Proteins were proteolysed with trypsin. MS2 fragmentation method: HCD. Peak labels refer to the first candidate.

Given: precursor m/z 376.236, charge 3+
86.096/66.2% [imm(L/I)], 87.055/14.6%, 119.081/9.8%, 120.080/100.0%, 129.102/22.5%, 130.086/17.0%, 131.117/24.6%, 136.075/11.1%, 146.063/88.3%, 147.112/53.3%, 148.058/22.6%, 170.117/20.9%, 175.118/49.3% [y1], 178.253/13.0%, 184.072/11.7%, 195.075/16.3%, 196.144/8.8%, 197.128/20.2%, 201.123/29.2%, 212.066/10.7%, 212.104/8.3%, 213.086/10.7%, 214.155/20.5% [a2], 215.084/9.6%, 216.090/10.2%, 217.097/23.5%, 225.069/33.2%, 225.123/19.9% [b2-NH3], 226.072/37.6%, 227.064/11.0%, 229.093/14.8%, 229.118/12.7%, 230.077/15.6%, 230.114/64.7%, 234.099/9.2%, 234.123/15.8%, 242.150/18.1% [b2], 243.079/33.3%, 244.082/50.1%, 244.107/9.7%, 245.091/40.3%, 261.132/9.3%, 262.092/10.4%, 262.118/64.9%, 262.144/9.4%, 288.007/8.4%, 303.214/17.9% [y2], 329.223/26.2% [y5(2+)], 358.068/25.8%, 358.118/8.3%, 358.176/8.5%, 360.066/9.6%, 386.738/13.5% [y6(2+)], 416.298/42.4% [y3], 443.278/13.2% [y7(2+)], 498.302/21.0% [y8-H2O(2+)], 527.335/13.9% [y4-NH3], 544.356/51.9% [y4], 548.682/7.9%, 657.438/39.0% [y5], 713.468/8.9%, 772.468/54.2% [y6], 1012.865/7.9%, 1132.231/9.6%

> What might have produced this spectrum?
1) LQLDLQLKR | secure, 99%

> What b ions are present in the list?
b2.

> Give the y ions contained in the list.
y1, y2, y3, y4, y5, y6 and y7.

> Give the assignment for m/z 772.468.
Ion y6 is the peak at m/z 772.468: the last 6 residues (DLQLKR), charge 1+.

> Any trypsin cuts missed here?
After K8; 1 in total.